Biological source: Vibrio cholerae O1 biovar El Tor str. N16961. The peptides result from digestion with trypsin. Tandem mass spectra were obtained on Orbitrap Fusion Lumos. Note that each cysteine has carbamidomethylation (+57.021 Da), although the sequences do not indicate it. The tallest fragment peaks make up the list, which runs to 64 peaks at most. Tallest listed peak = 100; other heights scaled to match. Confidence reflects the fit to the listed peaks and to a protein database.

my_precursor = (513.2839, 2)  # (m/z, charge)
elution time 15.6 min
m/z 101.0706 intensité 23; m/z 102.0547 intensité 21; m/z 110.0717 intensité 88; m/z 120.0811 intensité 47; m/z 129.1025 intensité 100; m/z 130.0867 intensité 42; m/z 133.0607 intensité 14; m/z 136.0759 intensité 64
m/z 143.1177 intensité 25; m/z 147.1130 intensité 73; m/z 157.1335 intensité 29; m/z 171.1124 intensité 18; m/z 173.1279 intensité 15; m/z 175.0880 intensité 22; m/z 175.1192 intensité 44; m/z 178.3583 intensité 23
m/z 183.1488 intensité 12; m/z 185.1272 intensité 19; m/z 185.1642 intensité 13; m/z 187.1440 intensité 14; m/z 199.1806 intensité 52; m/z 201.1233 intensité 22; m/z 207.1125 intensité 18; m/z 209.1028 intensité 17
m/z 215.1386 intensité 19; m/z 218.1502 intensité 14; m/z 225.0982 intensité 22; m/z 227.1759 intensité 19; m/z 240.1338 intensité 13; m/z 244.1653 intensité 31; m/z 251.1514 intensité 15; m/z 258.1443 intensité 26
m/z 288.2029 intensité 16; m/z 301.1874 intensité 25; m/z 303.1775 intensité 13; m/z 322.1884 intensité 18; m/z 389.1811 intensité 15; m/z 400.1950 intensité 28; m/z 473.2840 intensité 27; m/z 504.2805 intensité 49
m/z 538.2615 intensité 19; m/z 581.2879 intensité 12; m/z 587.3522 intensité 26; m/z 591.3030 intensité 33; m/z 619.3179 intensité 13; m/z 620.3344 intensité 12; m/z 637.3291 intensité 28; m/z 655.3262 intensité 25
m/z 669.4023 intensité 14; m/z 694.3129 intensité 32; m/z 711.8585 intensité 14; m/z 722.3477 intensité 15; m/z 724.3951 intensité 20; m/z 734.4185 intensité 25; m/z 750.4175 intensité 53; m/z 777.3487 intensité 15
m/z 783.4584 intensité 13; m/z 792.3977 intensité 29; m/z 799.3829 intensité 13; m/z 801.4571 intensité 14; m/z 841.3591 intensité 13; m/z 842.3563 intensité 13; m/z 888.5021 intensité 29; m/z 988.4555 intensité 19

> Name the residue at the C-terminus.
Lysine, i.e. K.

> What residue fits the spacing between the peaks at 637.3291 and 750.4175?
The gap amounts to 113.0884; the matching residue is leucine or isoleucine (L/I) at residue mass 113.0841.

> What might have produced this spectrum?
HSVVDVIEK
ID confidence: confident

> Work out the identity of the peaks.
102.0547 (immonium E); 110.0717 (immonium H); 129.1025 (y1-H2O); 130.0867 (y1-NH3); 147.1130 (y1); 225.0982 (b2); 258.1443 (y2-H2O); 504.2805 (precursor-H2O(2+)); 538.2615 (b5); 619.3179 (b6-H2O); 637.3291 (b6); 750.4175 (b7); 783.4584 (y7-H2O); 888.5021 (y8)

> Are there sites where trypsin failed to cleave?
The peptide contains none.

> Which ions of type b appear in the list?
b2, b5, b6 and b7.